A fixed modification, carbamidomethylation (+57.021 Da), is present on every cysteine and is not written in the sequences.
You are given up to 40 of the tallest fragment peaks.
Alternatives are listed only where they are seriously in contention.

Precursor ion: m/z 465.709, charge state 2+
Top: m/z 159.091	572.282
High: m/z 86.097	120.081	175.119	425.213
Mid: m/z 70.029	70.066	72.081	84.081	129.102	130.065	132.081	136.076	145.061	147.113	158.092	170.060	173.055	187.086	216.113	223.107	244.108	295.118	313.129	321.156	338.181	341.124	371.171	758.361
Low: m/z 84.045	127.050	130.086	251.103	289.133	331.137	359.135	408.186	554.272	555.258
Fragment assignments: {"immonium F": 120.081, "immonium Y": 136.076, "a2": 145.061, "y1-NH3": 158.092, "immonium W": 159.091, "b2": 173.055, "y1": 175.119, "GW-CO internal": 216.113, "SY-CO internal": 223.107, "GW internal": 244.108, "SY internal": 251.103, "y2-NH3": 321.156, "a3": 331.137, "y2": 338.181, "b3-H2O": 341.124, "b3": 359.135, "y5-NH3++": 371.171, "y3-NH3": 408.186, "y3": 425.213, "y4-H2O": 554.272, "y4-NH3": 555.258, "y4": 572.282, "y5": 758.361}
Proposed peptide: N(deam)GWFSYR [high]
Modified residues: deamidation on N1; Formula: C44H55N11O12; Explained intensity: 74%; Backbone bonds with an ion: 5 of 6; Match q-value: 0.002; Protein match: Alanine glyoxylate aminotransferase (PHATRDRAFT_49601, B7GB64); Residues: 134-140; Organism: Phaeodactylum tricornutum; Observed mass: 929.403 Da; Stretches of unproven order: N1-G2

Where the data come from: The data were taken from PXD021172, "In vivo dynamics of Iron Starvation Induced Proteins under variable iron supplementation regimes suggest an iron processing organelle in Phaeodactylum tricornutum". The material is from Phaeodactylum tricornutum. Sample details: material: cells. Digestion: trypsin. The instrument used was Q Exactive Plus.